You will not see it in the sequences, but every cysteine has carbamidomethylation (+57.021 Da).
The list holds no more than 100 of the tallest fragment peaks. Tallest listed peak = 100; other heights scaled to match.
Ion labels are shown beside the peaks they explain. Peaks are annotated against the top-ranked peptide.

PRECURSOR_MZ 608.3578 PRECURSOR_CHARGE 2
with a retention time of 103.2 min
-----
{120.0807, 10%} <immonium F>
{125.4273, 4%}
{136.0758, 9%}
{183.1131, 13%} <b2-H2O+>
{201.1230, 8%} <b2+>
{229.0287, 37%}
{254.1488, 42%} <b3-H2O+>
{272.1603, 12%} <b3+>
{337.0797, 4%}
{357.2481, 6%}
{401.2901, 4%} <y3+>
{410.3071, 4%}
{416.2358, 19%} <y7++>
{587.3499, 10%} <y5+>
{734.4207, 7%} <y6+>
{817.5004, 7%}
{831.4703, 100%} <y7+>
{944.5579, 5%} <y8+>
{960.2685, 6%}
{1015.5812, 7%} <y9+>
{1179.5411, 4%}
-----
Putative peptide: LSALPFADILR (almost certain, 99%)
Modified residues: none; Formula: C57H94N14O15; Calculated monoisotopic mass: 1214.7023 Da; Precursor error: -1.0 ppm; Share of listed intensity explained: 75%; Backbone bonds with an ion: 6 of 10; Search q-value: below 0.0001; Protein match: Signal transducer and activator of transcription 4 (STAT4, Q14765); Protein positions: 633-643; Taxon: Homo sapiens; Measured neutral mass: 1214.701 Da

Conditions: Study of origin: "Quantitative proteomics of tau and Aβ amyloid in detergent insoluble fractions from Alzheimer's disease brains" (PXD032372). The sample was prepared from Homo sapiens. The sample: material: frontal cortex; clinical group: Alzheimer's disease. Peptides were produced with trypsin as the protease. The measurements used Orbitrap Eclipse as the mass spectrometer and HCD for fragmentation.